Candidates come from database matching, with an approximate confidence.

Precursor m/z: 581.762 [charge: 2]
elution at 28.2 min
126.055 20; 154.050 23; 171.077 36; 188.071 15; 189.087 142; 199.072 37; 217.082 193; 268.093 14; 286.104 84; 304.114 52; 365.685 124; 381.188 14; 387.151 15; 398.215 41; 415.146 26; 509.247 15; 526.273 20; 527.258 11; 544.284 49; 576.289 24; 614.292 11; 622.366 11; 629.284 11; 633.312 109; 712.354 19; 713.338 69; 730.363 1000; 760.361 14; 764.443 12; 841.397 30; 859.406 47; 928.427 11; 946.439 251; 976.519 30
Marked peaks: y6 = 730.363, y8 = 946.439, b2 = 217.082, a2 = 189.087, y6^2 = 365.685, y5 = 633.312, b3-18 = 286.104, y6-17 = 713.338, b3 = 304.114, y7 = 859.406, internal PGSR = 398.215, b2-18 = 199.072, y7-18 = 841.397, b4-18 = 415.146, y4 = 576.289, internal PGSRQ = 526.273, y6-18 = 712.354, y8-18 = 928.427
Possible identities:
1. SESEPGSRQW, probability 99%
Modifications: none; Chemical formula: C48H71N15O19; Bond coverage: 5 of 9; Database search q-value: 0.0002; From protein: Phosphatidate phosphatase LPIN2 (LPIN2, Q92539); Measured neutral mass: 1161.509 Da

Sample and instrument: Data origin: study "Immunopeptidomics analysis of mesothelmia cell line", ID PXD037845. The sample under study is from Homo sapiens. The peptides under study were measured in the absence of a protease digestion step. Instrument used: Orbitrap Fusion.